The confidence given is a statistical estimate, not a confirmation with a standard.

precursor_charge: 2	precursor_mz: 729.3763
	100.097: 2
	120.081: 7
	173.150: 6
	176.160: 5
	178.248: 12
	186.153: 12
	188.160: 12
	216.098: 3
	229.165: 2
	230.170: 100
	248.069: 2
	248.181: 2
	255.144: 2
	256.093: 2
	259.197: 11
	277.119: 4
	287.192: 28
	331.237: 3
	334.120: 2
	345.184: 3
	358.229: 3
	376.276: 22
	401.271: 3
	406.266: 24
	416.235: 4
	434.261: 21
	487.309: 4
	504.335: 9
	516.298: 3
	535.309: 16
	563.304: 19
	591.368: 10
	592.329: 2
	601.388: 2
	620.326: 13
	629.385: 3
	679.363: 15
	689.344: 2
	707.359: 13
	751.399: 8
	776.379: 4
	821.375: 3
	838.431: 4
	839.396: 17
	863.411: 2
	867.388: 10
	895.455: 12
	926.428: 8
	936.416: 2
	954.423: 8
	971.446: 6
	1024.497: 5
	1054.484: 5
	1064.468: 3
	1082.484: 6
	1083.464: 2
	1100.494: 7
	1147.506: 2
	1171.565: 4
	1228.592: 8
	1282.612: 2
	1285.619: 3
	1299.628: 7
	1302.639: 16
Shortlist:
  (tmt)-GFEGSC(cam)SQK(tmt) (confidence 99%)
Formula: C56[13C]8H102N14[15N]2O20S
Calculated monoisotopic mass: 1456.7386 Da
Precursor mass error: -0.4 ppm
Backbone bonds with an ion: 8 of 8
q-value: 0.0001
Protein match: 17S U2 SnRNP complex component HTATSF1 (HTATSF1, O43719)
Protein positions: 475-483
Protein's organism: Homo sapiens
Order not fixed by the main ion series: none
Peak annotations:
F immonium 120.08
internal SQ 216.10
tag ion 230.17
internal SC(cam) 248.07
a1 259.20
internal FE 277.12
b1 287.19
y1 376.28
a2 406.27
b2 434.26
y2-NH3 487.31
y2 504.34
a3 535.31
b3 563.30
y3 591.37
a4 592.33
b4 620.33
a5 679.36
b5-H2O 689.34
b5 707.36
y4 751.40
y5 838.43
a6 839.40
b6 867.39
y6 895.46
a7 926.43
b7-H2O 936.42
b7 954.42
y7 1024.50
a8 1054.48
b8-H2O 1064.47
b8 1082.48
y8 1171.57

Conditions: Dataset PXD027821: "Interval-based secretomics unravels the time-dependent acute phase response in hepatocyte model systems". Species sampled: Homo sapiens. Recorded for this sample: material: secretome (cell culture supernatant). The proteins underwent trypsin digestion. The data come from Q Exactive.